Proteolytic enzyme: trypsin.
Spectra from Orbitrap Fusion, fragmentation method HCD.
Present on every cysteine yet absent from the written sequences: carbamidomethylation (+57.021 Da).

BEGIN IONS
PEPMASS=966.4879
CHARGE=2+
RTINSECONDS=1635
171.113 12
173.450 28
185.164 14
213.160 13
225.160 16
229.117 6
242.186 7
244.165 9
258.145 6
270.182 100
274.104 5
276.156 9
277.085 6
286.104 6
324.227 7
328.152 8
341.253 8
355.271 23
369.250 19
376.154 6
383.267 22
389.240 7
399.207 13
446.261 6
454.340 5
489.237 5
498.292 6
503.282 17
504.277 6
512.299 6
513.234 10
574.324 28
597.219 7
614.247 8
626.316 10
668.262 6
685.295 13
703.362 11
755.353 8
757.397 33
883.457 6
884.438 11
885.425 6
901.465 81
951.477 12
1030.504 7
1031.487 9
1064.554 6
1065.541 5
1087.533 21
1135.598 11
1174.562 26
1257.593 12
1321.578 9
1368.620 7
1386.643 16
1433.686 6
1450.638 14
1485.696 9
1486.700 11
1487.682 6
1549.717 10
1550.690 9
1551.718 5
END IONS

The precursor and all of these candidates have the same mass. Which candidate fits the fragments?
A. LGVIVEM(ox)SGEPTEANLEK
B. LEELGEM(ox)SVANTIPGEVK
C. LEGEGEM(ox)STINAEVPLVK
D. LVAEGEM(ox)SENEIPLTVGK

A.

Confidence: secure, 99%
Annotation: 276.156 y2, 389.240 y3, 503.282 y4, 574.324 y5, 703.362 y6, 901.465 y8, 1030.504 y9, 1087.533 y10, 1174.562 y11, 1450.638 y13, 1549.717 y14, 171.113 b2, 270.182 b3, 383.267 b4, 258.145 y2-H2O, 883.457 y8-H2O, 1257.593 y12-CH4SO, 1386.643 y13-CH4SO, 242.186 a3, 355.271 a4, 185.164 internal VI-CO, 213.160 internal VI, 229.117 internal VE, 274.104 internal SGE, 277.085 internal EM(ox), 328.152 internal EPT, 369.250 internal GVIV, 376.154 internal VEM(ox), 489.237 internal IVEM(ox), 513.234 internal PTEAN, 626.316 internal PTEANL